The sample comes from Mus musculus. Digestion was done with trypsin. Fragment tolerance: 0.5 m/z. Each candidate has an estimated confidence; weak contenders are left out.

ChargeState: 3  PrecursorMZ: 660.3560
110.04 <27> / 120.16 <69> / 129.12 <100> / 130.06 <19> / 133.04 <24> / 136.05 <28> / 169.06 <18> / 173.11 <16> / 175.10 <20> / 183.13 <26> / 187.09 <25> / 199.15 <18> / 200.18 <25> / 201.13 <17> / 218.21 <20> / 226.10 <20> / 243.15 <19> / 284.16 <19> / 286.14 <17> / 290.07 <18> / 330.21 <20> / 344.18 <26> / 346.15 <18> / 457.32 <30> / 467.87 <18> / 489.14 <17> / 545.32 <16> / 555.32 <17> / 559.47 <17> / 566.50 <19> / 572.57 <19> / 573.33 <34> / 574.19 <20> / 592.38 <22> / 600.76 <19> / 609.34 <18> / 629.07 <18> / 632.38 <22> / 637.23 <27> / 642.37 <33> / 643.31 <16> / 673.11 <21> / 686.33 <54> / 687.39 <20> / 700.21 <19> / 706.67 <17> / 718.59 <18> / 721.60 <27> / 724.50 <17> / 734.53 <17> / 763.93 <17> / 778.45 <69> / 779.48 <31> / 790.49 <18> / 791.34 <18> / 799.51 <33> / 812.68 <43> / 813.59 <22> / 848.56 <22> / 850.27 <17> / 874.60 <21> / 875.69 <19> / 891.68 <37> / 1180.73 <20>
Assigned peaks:
y2: 218.21
y3: 346.15
y5: 592.38
y6: 721.60
y7: 778.45
y8: 891.68
y10: 1180.73
b3++: 173.11
b5: 573.33
b6: 686.33
b7: 799.51
y1-H2O: 129.12
y2-H2O: 200.18
b5-H2O: 555.32
imm F: 120.16
b6 isotope: 687.39
y7 isotope: 779.48
Ranked matches:
1) TKDDIIIC(cam)EIGEVFKAK - 99%
Modifications: carbamidomethylation on C8
Share of listed intensity explained: 39%
Bonds covered: 10 of 16
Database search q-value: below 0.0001
Source protein: Sorting and assembly machinery component 50 homolog (Samm50, Q8BGH2)
Location: 58-74